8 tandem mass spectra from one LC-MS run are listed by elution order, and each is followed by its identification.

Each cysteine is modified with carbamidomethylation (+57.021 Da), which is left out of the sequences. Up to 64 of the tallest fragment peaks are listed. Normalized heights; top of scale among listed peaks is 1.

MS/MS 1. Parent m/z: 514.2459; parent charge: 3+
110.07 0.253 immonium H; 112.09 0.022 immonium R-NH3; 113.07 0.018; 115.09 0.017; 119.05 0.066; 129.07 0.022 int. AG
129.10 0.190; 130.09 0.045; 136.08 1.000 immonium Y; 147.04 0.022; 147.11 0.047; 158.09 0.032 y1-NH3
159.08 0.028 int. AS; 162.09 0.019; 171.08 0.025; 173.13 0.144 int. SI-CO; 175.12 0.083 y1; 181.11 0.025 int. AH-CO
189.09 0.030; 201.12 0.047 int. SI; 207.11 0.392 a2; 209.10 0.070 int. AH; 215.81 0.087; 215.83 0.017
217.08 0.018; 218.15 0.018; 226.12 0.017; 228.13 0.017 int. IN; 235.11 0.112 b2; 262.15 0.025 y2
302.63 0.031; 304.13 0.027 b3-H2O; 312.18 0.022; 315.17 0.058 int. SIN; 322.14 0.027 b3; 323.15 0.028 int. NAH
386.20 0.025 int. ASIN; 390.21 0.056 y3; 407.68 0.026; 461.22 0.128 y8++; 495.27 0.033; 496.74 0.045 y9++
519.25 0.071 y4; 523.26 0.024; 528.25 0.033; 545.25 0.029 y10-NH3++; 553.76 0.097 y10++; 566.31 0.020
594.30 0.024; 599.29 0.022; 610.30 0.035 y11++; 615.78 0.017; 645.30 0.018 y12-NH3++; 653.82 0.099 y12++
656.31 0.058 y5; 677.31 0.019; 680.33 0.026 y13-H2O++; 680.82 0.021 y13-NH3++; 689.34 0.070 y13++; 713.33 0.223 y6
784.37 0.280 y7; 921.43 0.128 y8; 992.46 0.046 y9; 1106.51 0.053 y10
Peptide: YASINAHAGHEQSR
How sure: 99%
Alternatives: n/a
Calculated monoisotopic mass: 1539.7179 Da
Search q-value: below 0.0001
Protein's organism: Echinococcus multilocularis
Precursor neutral mass: 1539.716 Da

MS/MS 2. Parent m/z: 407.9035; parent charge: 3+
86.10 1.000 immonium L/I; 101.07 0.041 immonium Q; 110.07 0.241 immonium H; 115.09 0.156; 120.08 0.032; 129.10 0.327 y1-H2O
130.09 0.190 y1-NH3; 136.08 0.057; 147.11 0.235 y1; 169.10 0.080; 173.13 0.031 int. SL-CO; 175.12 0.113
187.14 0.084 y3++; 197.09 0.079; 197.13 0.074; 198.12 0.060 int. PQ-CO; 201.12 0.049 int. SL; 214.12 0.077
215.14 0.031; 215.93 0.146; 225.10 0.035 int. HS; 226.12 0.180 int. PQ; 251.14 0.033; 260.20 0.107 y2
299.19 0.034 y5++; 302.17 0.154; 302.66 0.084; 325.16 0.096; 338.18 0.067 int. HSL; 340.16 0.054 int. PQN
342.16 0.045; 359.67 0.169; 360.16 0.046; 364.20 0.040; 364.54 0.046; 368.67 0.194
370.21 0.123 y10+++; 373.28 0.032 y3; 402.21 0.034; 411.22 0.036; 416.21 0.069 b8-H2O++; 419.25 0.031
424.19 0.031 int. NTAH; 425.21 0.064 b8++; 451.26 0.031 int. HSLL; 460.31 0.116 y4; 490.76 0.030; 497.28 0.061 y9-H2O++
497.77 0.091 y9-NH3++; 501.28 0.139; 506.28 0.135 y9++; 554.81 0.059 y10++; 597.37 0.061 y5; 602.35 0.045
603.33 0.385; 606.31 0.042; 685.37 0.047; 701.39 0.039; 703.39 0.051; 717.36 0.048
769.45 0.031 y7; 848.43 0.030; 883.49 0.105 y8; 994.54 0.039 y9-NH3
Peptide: IPQNTAHSLLK
How sure: 99%
Alternatives: n/a
Calculated monoisotopic mass: 1220.6877 Da
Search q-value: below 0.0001
Protein's organism: Echinococcus multilocularis
Precursor neutral mass: 1220.689 Da

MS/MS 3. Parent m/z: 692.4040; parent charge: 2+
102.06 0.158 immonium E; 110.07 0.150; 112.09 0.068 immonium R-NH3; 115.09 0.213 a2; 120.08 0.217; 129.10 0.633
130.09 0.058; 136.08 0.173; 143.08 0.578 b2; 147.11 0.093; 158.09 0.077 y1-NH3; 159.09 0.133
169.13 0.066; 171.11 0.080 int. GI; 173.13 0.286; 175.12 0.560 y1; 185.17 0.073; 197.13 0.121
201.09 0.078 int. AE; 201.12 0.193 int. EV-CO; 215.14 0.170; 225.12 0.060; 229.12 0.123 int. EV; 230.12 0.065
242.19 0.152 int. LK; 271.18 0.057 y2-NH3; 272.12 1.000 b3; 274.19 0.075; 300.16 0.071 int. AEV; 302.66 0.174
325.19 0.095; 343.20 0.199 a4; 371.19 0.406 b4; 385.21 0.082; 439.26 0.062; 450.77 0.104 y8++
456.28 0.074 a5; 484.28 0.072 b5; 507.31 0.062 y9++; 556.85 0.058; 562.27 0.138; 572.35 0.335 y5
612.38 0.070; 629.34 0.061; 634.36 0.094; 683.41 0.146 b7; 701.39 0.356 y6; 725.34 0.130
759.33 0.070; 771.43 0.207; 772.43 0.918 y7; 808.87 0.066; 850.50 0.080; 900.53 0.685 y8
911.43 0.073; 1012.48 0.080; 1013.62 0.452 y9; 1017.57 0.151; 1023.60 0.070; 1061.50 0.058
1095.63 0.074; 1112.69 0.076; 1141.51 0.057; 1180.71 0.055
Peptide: AAEVLKAEGINLR
How sure: 99%
Alternatives: n/a
Calculated monoisotopic mass: 1382.7882 Da
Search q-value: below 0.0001
Precursor neutral mass: 1382.793 Da

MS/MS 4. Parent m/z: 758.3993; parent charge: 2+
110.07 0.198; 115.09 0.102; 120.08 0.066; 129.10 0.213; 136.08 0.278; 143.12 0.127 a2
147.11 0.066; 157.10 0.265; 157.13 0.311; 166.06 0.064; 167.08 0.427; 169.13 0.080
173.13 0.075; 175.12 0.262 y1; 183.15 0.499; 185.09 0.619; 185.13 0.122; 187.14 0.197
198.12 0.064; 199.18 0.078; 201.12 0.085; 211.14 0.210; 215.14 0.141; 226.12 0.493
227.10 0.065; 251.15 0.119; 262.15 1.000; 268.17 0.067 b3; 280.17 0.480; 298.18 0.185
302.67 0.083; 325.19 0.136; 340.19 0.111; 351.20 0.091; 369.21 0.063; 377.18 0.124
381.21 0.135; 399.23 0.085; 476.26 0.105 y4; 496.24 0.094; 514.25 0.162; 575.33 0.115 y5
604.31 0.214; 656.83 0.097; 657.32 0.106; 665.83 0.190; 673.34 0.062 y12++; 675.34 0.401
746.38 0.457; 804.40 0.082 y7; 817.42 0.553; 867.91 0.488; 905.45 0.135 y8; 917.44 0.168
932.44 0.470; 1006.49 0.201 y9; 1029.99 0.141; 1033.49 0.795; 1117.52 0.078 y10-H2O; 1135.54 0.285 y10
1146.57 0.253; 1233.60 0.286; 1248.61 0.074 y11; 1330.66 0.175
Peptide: GLPIETTNDVGMIR
How sure: 90%
Alternatives: n/a
Calculated monoisotopic mass: 1514.7763 Da
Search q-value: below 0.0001
Protein's organism: Echinococcus multilocularis
Precursor neutral mass: 1514.784 Da
Another precursor seems to contribute: ALPSLTDAAANIDSR, charge 2, m/z 757.89; its peaks: b2 = 185.13, y2 = 262.15, b4 = 369.21, y3 = 377.18, y5 = 604.31, y6 = 675.34, y7 = 746.38, y8 = 817.42, y9 = 932.44, y10 = 1033.49, y11 = 1146.57, y12 = 1233.60, y13 = 1330.66

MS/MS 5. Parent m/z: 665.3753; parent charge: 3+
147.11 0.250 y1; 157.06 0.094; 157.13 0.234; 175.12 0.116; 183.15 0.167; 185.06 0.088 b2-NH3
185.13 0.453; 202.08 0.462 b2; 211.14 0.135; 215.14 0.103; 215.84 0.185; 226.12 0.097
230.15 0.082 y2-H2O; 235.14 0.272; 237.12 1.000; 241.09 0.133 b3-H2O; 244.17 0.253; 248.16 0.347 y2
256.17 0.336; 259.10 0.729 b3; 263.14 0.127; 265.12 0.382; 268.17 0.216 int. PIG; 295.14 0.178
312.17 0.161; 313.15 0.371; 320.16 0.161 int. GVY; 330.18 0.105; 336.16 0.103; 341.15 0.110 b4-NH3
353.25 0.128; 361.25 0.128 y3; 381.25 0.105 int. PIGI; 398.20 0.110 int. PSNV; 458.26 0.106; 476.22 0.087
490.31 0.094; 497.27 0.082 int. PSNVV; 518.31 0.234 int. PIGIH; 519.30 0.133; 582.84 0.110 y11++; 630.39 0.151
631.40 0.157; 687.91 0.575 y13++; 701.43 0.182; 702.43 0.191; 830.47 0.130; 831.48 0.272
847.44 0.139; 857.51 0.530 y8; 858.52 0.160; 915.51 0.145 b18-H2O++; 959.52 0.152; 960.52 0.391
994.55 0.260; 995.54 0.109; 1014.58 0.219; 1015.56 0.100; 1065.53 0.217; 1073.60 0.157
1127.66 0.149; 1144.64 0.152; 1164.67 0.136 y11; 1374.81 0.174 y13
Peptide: SNGVYVPIGIHPSNVVITK
How sure: 99%
Alternatives: n/a
Calculated monoisotopic mass: 1993.0997 Da
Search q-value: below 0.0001
Protein's organism: Echinococcus multilocularis
Precursor neutral mass: 1993.104 Da

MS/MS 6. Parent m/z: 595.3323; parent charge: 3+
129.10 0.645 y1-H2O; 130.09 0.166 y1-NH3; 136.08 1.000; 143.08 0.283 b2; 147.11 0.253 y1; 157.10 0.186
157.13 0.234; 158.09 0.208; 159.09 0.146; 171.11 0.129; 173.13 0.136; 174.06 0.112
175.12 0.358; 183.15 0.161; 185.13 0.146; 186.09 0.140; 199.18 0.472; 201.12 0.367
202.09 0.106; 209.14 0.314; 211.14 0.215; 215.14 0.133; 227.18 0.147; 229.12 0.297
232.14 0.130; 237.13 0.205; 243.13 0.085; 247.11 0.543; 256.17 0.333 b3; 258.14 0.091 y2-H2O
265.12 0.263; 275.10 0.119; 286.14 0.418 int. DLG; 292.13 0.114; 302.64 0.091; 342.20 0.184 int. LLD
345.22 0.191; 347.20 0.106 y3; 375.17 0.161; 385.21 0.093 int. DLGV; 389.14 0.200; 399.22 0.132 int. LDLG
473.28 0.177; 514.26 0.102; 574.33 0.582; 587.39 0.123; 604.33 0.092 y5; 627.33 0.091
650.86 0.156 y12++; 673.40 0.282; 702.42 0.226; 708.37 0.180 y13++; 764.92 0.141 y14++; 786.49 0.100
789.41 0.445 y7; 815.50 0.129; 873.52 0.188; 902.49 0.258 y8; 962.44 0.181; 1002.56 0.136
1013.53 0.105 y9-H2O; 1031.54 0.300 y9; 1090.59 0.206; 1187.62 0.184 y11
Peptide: AALLDLGVEIGQKEAEK
How sure: 99%
Alternatives: n/a
Calculated monoisotopic mass: 1782.9727 Da
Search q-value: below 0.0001
Protein's organism: Echinococcus multilocularis
Precursor neutral mass: 1782.975 Da

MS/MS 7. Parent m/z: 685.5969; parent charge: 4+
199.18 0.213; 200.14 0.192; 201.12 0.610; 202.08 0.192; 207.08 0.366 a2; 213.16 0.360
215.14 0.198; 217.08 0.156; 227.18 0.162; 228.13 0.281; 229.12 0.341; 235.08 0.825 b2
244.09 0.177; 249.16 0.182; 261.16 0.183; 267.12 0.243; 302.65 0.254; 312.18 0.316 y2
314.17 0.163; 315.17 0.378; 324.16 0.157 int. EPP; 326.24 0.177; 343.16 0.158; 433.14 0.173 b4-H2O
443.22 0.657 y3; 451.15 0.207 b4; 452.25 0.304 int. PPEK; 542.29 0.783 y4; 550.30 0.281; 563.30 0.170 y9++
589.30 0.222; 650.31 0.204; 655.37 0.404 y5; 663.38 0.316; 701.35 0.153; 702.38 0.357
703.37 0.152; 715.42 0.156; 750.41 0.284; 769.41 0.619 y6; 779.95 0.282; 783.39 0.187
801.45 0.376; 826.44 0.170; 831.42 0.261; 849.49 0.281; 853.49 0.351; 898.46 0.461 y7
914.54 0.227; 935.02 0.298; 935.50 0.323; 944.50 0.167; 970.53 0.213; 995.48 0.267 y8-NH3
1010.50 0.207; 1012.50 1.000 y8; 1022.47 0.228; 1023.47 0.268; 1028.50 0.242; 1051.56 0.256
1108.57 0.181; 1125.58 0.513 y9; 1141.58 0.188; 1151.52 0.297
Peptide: M[Oxidation]SSEPPEKVAQVMALLNENLVMHR
How sure: 90%
Alternatives: n/a
Calculated monoisotopic mass: 2738.3554 Da
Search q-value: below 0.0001
Protein's organism: Echinococcus multilocularis
Precursor neutral mass: 2738.358 Da

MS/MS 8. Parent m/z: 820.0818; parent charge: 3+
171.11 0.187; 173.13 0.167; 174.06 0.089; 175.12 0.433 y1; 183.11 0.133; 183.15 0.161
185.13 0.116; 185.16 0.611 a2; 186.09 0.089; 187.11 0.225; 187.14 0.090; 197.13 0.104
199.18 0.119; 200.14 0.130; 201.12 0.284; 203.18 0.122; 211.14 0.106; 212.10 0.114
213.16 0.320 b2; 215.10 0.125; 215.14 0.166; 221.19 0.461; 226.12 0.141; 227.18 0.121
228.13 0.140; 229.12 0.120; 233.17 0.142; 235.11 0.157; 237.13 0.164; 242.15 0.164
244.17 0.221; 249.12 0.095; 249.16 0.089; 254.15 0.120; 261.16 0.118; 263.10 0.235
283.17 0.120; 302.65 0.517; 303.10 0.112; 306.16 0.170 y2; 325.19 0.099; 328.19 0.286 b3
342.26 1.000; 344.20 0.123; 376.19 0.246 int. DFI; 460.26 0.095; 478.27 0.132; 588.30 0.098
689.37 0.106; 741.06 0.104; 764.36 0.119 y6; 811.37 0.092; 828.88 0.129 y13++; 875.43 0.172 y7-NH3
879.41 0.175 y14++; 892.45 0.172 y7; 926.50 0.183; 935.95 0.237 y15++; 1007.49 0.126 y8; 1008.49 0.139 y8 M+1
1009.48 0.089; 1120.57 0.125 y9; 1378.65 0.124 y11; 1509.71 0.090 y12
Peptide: LVDFIITFMEEIDKELSEMR
How sure: 99%
Alternatives: n/a
Calculated monoisotopic mass: 2457.2171 Da
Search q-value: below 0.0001
Protein's organism: Echinococcus multilocularis
Precursor neutral mass: 2457.224 Da

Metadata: The analysed material came from Echinococcus multilocularis. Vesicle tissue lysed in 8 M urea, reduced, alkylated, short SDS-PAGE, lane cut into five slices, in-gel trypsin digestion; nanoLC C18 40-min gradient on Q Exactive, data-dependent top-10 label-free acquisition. Conditions of this sample: material: metacestode vesicle tissue; method: nanoLC C18, Q Exactive, data-dependent label-free. Digest: trypsin. Precursor fragmentation: HCD.